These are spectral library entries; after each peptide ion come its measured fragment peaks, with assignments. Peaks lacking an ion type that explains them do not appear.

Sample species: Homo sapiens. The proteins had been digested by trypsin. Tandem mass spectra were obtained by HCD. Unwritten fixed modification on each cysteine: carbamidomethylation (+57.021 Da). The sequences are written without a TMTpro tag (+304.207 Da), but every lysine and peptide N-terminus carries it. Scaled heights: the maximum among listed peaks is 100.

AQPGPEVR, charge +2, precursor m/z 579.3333
pk 175.1184 100 = y1
pk 504.3081 86 = b2
pk 274.1865 86 = y2
pk 654.3541 58 = y6
pk 319.1715 46 = y6-NH3^2+
pk 376.2502 42 = b1
pk 381.1757 36 = internal PGPE
pk 884.4761 36 = b6
pk 637.3279 36 = y6-NH3
pk 158.0919 34 = y1-NH3
pk 305.2130 29 = cleaved tag
pk 658.3820 28 = b4
pk 284.1232 25 = internal GPE
pk 483.2539 18 = y4-NH3
pk 257.1600 15 = y2-NH3
pk 480.2424 14 = internal PGPEV
pk 540.2751 12 = y5-NH3
pk 782.4125 11 = y7
pk 765.3846 10 = y7-NH3
pk 326.1697 10 = internal PEV
pk 476.3139 10 = a2
pk 348.2552 10 = a1
pk 500.2802 10 = y4
Certainty: confident

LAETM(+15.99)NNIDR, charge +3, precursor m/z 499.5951
pk 418.2968 100 = b1
pk 175.1185 93 = y1
pk 489.3339 74 = b2
pk 631.3133 62 = y5
pk 305.2130 60 = cleaved tag
pk 618.3758 53 = b3
pk 390.3024 31 = a1
pk 290.1453 26 = y2
pk 701.4127 25 = b4-H2O
pk 403.2285 24 = y3
pk 517.2706 23 = y4
pk 158.0919 17 = y1-NH3
pk 714.3495 15 = y6-CH4SO
pk 273.1184 14 = y2-NH3
pk 614.2860 12 = y5-NH3
pk 719.4232 11 = b4
pk 201.0865 7 = internal AE
pk 229.0925 7 = internal NN
Certainty: confident

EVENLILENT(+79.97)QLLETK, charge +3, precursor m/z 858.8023
pk 889.4921 100 = b5
pk 451.3181 93 = y1
pk 776.4080 93 = b4
pk 1002.5749 81 = b6
pk 794.4921 67 = y4
pk 552.3656 61 = y2
pk 681.4072 57 = y3
pk 1115.6595 37 = b7
pk 662.3656 21 = b3
pk 907.5767 21 = y5
pk 305.2131 21 = cleaved tag
pk 434.2549 21 = b1
pk 533.3236 19 = b2
pk 1244.7009 18 = b8
pk 861.4976 16 = a5
pk 243.1330 14 = internal LE
pk 748.4141 8 = a4
pk 1358.7501 8 = b9
pk 244.0922 8 = internal EN
pk 663.3985 8 = y3-H2O
pk 216.0973 7 = internal EN-CO
Certainty: confident

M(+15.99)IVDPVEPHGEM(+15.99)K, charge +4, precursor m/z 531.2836
pk 452.2480 100 = b1
pk 565.3318 56 = b2
pk 305.2131 36 = cleaved tag
pk 509.7677 22 = y6^2+
pk 720.4180 22 = y4-CH4SO
pk 537.3370 16 = a2
pk 451.3179 15 = y1
pk 784.4166 13 = y4
pk 501.3337 10 = b2-CH4SO
pk 461.2411 10 = y5^2+
pk 429.2425 10 = y5-CH4SO^2+
pk 534.3552 9 = y2-CH4SO
pk 477.7682 9 = y6-CH4SO^2+
pk 779.4260 8 = b4
pk 954.5286 8 = y6-CH4SO
pk 312.1544 8 = internal VDP
pk 715.4283 8 = b4-CH4SO
pk 672.3486 8 = y9^2+
pk 326.1702 7 = internal PVE
pk 1018.5263 6 = y6
pk 500.7623 6 = y6-H2O^2+
pk 664.3997 6 = b3
Certainty: confident

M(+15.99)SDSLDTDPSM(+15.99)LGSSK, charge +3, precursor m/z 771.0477
pk 682.4029 100 = y4
pk 1185.5228 75 = b8
pk 1121.5236 43 = b8-CH4SO
pk 538.3499 37 = y2
pk 625.3819 34 = y3
pk 795.4864 33 = y5
pk 451.3184 28 = y1
pk 741.3391 27 = b4
pk 854.4219 21 = b5
pk 969.4486 20 = b6
pk 314.1161 19 = internal PSM(+15.99)-H2O
pk 654.3067 18 = b3
pk 332.1266 17 = internal PSM(+15.99)
pk 905.4503 15 = b6-CH4SO
pk 167.0811 14 = internal PS-H2O
pk 590.3084 14 = b3-CH4SO
pk 1070.4946 13 = b7
pk 185.0915 12 = internal PS
pk 563.8064 12 = y8^2+
pk 723.3273 12 = b4-H2O
pk 452.2478 11 = b1
pk 305.2133 10 = cleaved tag
pk 1167.5128 10 = b8-H2O
pk 531.8074 10 = y8-CH4SO^2+
pk 233.1311 10 = internal M(+15.99)L-CO
pk 677.3398 10 = b4-CH4SO
pk 664.3928 9 = y4-H2O
pk 157.0968 9 = internal PS-CO
pk 1062.6072 7 = y8-CH4SO
pk 790.4229 5 = b5-CH4SO
pk 261.1258 5 = internal M(+15.99)L
pk 965.5536 5 = y7-CH4SO
pk 445.2097 5 = internal PSM(+15.99)L
pk 539.2804 5 = b2
pk 826.4267 5 = a5
pk 878.5226 5 = y6-CH4SO
pk 1126.6018 4 = y8
pk 235.0744 4 = internal SM(+15.99)
pk 554.8014 4 = y8-H2O^2+
pk 1006.4971 4 = b7-CH4SO
pk 1369.6030 4 = b10
pk 1029.5532 4 = y7
Certainty: confident